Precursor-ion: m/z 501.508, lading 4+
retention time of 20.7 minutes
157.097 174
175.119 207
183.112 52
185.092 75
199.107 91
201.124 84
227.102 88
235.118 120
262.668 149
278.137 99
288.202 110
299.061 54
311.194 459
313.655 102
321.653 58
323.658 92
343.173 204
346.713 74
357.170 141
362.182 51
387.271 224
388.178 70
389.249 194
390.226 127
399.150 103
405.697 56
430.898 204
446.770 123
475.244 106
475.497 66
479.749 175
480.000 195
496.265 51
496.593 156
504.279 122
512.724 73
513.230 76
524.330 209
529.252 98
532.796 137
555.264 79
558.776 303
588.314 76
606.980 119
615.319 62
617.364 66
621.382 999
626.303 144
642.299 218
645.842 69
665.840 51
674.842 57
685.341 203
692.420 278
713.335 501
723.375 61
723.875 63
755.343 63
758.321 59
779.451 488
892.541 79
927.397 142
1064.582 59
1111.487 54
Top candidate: SPWRDAPEGDLSAPHVIR (0.99)
Modifications: none; Formula: C88H135N27O27; Intensity explained: 77%; Bonds covered: 15 of 17; Protein's organism: Caulobacter vibrioides; Observed mass: 2002.003 Da; Stretches of unproven order: W3-D5
Identified fragments:
  157.097 a2
  175.119 y1
  183.112 internal-LS-18
  185.092 b2
  199.107 internal-PE-28
  201.124 internal-LS
  227.102 internal-PE
  235.118 internal-PH
  262.668 y4^2
  288.202 y2
  311.194 y5^2
  321.653 b5^2
  343.173 a3
  346.713 y6^2
  357.170 b6^2
  387.271 y3
  390.226 y7^2
  399.150 internal-PEGD
  405.697 b7^2
  430.898 y12^3
  446.770 y8^2
  479.749 y17^4
  480.000 y17^4 isotope
  504.279 y9^2
  524.330 y4
  529.252 internal-WRDA
  532.796 y10^2
  555.264 internal-PWRD
  588.314 y11-18^2
  606.980 y16^3
  621.382 y5
  626.303 internal-PWRDA
  642.299 b5
  645.842 y12^2
  685.341 a6
  692.420 y6
  713.335 b6
  779.451 y7
  892.541 y8
  1064.582 y10
  1111.487 b10

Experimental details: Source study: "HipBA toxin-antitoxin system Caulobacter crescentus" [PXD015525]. Source organism: Caulobacter vibrioides NA1000. Sample details: strain: NA1000; material: cells; genotype: wild type; time: exponential phase; medium: PYE; extract: SCX fraction, IMAC phosphopeptide enrichment. Protein digestion was performed with trypsin. The mass spectrometer used was Q Exactive, with HCD as the fragmentation method.